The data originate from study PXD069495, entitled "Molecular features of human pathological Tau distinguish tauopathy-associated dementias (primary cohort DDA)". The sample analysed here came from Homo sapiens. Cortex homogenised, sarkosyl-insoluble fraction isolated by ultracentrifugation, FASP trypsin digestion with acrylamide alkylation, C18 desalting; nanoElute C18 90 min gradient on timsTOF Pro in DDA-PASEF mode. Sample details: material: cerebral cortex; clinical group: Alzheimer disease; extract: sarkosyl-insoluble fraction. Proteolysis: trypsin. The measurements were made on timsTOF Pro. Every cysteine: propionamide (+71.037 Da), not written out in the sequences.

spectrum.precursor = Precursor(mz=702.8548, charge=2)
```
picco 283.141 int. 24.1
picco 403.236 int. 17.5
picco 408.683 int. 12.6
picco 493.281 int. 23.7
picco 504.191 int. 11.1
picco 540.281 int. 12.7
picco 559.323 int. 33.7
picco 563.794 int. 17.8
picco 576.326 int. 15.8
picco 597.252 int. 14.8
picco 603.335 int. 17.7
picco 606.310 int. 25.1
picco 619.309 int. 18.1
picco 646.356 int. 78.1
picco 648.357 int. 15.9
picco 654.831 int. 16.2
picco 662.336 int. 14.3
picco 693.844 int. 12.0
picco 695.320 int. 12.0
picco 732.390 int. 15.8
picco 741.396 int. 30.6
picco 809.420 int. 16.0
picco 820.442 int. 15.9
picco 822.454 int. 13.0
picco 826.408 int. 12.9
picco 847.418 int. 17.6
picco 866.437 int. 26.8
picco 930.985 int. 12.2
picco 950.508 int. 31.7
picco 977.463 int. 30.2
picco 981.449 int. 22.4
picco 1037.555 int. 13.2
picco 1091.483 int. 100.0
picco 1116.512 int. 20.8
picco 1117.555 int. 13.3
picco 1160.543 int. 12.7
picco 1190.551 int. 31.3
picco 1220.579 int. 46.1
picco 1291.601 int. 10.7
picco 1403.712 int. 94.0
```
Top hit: LTVDEDLSDIER
ID confidence: very strong, 99%
Also possible: none in contention
Modified residues: none
Formula: C58H97N15O25
Monoisotopic mass: 1403.6780 Da
Share of listed intensity explained: 21%
Bond coverage: 6 of 11
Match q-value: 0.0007
Source protein: Serine/threonine-protein phosphatase 4 regulatory subunit 4 (PPP4R4, Q6NUP7)
Protein positions: 47-58
Protein's organism: Homo sapiens
Measured neutral mass: 1403.695 Da
Residues whose order the peaks leave open: D4-E5, S8-R12
Annotated peaks: {"y5": 619.309, "y6": 732.390, "y7": 847.418, "y9": 1091.483, "y10": 1190.551, "y11": 1291.601, "prec-H2O++": 693.844}